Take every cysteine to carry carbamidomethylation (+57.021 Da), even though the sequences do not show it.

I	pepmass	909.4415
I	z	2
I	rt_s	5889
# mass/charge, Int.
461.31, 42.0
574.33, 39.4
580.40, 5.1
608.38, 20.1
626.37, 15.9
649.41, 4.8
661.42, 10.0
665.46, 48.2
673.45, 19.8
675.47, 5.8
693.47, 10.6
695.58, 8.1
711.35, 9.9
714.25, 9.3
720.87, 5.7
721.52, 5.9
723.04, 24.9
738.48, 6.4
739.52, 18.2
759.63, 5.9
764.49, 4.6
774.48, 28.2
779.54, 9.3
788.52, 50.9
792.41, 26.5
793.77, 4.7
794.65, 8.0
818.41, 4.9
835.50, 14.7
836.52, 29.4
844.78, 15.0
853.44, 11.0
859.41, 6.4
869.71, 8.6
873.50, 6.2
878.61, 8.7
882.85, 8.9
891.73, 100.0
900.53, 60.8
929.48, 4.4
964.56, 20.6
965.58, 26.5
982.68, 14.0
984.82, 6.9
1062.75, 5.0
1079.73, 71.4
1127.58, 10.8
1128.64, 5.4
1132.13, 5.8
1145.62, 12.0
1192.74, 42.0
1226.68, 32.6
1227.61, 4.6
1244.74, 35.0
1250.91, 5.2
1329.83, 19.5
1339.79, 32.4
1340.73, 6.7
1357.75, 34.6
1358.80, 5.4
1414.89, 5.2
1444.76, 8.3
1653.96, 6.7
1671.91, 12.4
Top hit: EIMDHLNEYVIGQEK (confidence 99%)
Mods: none; Theoretical neutral mass: 1816.8665 Da; Cleavages seen: 12 of 14; Protein: ATP-dependent Clp protease ATP-binding subunit ClpX (clpX, A6QHK8); Stretches of unproven order: E1-I2, Q13-E14
Interpreted peaks: y4 461.31, y5 574.33, b5-H2O 608.38, b5 626.37, y11²⁺ 665.46, y6 673.45, b6-H2O 721.52, y12²⁺ 723.04, b6 739.52, y13-H2O²⁺ 779.54, y13²⁺ 788.52, y7-H2O 818.41, b7-H2O 835.50, y7 836.52, b7 853.44, p-H2O²⁺ 900.53, b8-H2O 964.56, y8 965.58, b8 982.68, y9-NH3 1062.75, y9 1079.73, b9-H2O 1127.58, b9 1145.62, y10 1192.74, b10-H2O 1226.68, b10 1244.74, y11 1329.83, b11-H2O 1339.79, b11 1357.75, b11 iso1 1358.80, b12 1414.89, y12 1444.76, b14-H2O 1653.96, b14 1671.91

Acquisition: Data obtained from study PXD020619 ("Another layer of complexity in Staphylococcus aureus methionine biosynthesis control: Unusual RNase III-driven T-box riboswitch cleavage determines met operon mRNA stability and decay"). Derived from Staphylococcus aureus subsp. aureus str. Newman. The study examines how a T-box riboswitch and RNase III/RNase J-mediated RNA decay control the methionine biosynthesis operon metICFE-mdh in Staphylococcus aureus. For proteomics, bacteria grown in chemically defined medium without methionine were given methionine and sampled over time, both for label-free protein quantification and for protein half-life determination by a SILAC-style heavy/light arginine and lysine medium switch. Cleaved with trypsin. Which fragmentation method? CID. The fragment scans are low resolution (about ±0.5 m/z).